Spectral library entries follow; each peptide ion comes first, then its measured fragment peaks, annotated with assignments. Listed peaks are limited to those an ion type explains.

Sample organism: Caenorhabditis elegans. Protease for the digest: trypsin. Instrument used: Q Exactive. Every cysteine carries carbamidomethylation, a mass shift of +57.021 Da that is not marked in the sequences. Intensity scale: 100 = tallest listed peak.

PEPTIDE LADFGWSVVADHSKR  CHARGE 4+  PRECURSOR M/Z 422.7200
BEGIN PEAKS
120.081 92% imm(F)
157.133 35% a2
159.092 80% imm(W)
175.119 53% y1
264.155 36% y4++
300.155 13% b3
357.186 54% y6++
397.719 9% y7-H2O++
406.723 100% y7++
456.257 26% y8++
499.770 13% y9++
527.305 44% y4
642.329 36% y5
713.357 48% y6
812.432 25% y7
END PEAKS
Posterior probability: 0.99

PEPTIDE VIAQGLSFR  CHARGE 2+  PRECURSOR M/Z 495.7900
BEGIN PEAKS
72.081 33% imm(V)
86.097 100% imm(L/I)
120.081 23% imm(F)
185.165 53% a2
213.159 20% b2
322.187 2% y2
392.189 1% y3-NH3
409.217 4% y3
579.324 16% y5
707.380 6% y6
778.419 32% y7
END PEAKS
Posterior probability: 0.99

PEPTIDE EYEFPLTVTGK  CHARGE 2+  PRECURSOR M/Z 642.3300
BEGIN PEAKS
102.055 30% a1
120.081 100% imm(F)
129.102 31% y1-H2O
136.076 53% imm(Y)
265.118 34% a2
275.102 26% b2-H2O
358.220 15% y7++
404.145 21% b3-H2O
505.297 6% y5
618.374 4% y6
715.434 61% y7
862.499 12% y8
991.550 5% y9
END PEAKS
Posterior probability: 0.99